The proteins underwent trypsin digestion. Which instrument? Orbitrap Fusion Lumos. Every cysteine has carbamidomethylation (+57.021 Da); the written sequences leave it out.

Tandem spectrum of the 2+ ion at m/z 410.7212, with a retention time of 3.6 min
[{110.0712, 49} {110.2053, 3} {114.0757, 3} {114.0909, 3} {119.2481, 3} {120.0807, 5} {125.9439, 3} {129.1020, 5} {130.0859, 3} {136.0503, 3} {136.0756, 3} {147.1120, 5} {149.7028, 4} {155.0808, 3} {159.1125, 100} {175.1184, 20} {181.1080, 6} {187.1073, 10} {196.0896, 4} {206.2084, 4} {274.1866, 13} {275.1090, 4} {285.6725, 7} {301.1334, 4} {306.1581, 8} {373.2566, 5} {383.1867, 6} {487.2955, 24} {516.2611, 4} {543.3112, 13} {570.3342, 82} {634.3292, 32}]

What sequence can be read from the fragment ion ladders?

The precursor at m/z 410.7212 with charge 2+ has a neutral mass of 819.428 Da.

y series, reading in from the C-terminus, initial value water plus a proton (19.018):
y1 175.1184: +156.1006 = R
y2 274.1866: +99.0682 = V
y3 373.2566: +99.0700 = V
y4 487.2955: +114.0389 = N
y5 634.3292: +147.0337 = M(+15.99)
MH+ minus the last y ion: 186.11 = tentatively S + V, order unknown

Result: [186.11]M(ox)NVVR, incomplete where a mass is shown.

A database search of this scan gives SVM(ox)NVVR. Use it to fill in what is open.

186.11: SV, 186.100 by calculation
Total: 819.427 Da calculated, 819.428 Da from the precursor.

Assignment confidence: near certain, 99%
Peaks accounted for:
  159.1125 a2
  175.1184 y1
  187.1073 b2
  274.1866 y2
  373.2566 y3
  487.2955 y4
  570.3342 y5-CH4SO
  634.3292 y5